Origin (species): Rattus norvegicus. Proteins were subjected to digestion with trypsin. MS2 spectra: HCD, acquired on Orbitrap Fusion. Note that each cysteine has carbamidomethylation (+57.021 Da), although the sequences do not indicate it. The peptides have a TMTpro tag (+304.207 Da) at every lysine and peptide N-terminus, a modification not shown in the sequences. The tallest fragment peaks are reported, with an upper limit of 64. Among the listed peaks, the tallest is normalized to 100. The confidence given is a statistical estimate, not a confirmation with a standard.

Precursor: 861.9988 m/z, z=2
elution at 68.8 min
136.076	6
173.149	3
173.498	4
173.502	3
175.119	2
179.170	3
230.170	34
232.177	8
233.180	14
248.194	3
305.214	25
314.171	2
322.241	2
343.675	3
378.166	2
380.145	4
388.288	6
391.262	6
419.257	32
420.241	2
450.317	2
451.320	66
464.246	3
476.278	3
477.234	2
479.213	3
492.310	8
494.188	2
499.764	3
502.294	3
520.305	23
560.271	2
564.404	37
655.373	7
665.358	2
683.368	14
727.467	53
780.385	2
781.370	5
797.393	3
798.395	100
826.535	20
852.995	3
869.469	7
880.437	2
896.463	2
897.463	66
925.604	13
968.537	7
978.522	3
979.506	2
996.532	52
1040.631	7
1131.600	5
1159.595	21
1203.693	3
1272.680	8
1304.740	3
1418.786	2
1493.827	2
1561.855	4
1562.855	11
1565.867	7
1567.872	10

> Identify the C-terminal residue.
It is lysine (K).

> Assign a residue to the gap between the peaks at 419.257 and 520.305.
The distance between the peaks is 101.048, which fits the residue mass of threonine (T), 101.048.

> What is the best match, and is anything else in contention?
NTYDVVYLK [99%]

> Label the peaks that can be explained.
imm. Y (136.08); cleaved tag (305.21); internal DVV (314.17); internal YDV (378.17); internal TYD (380.15); a1 (391.26); b1 (419.26); y1 (451.32); internal YDVV (477.23); internal TYDV (479.21); a2 (492.31); b2-H2O (502.29); b2 (520.31); y2 (564.40); a3 (655.37); b3-H2O (665.36); b3 (683.37); y3 (727.47); b4-H2O (780.39); b4-NH3 (781.37); b4 (798.40); y4 (826.54); p-H2O++ (853.00); a5 (869.47); b5-NH3 (880.44); b5 (897.46); y5 (925.60); a6 (968.54); b6-H2O (978.52); b6-NH3 (979.51); b6 (996.53); y6 (1040.63); a7 (1131.60); b7 (1159.60); y7 (1203.69); b8 (1272.68); y8 (1304.74)

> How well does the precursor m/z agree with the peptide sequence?
We calculate m/z 861.9997, so the error is -1.1 ppm.

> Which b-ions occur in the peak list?
b1, b2, b3, b4, b5, b6, b7 and b8.

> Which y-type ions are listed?
y1, y2, y3, y4, y5, y6, y7 and y8.